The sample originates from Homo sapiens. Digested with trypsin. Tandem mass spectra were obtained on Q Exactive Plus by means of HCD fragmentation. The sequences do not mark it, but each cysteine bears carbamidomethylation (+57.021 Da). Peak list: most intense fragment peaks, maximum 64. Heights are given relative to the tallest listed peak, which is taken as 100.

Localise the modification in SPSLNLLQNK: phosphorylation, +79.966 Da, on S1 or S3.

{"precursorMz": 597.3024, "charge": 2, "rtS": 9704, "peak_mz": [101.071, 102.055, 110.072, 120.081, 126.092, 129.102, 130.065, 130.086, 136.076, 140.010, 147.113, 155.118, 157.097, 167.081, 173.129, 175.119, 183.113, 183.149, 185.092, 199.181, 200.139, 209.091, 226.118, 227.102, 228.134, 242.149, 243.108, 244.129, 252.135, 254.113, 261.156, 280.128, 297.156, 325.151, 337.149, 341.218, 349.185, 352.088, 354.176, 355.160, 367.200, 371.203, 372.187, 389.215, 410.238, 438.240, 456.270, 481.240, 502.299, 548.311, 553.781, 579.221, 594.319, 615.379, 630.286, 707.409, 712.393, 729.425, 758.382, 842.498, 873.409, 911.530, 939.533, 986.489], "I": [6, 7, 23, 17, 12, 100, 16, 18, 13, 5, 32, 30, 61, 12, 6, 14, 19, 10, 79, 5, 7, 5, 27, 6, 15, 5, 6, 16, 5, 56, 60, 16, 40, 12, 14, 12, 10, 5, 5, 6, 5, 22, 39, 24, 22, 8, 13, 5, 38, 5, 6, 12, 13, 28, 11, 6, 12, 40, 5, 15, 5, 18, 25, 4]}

On the basis of b2 at 185.092 and y9 2+ at 553.781, the site that fits is S3, not S1. The answer is S3, corresponding to SPS[+79.9663]LNLLQNK.

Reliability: 99%
Interpreted peaks:
mz,ion
101.071,Imm-Q
129.102,y1-H2O
130.086,y1-NH3
147.113,y1
157.097,a2
167.081,b2-H2O
185.092,b2
200.139,internal LN-CO
228.134,internal LN
242.149,internal LQ
243.108,internal QN
244.129,y2-NH3
254.113,b3-H3PO4
261.156,y2
341.218,internal LNL
352.088,b3
367.200,b4-H3PO4
371.203,y3-H2O
372.187,y3-NH3
389.215,y3
456.270,y8-H3PO4 2+
481.240,b5-H3PO4
502.299,y4
548.311,p-H3PO4 2+
553.781,y9 2+
579.221,b5
594.319,b6-H3PO4
615.379,y5
707.409,b7-H3PO4
712.393,y6-NH3
729.425,y6
842.498,y7
911.530,y8-H3PO4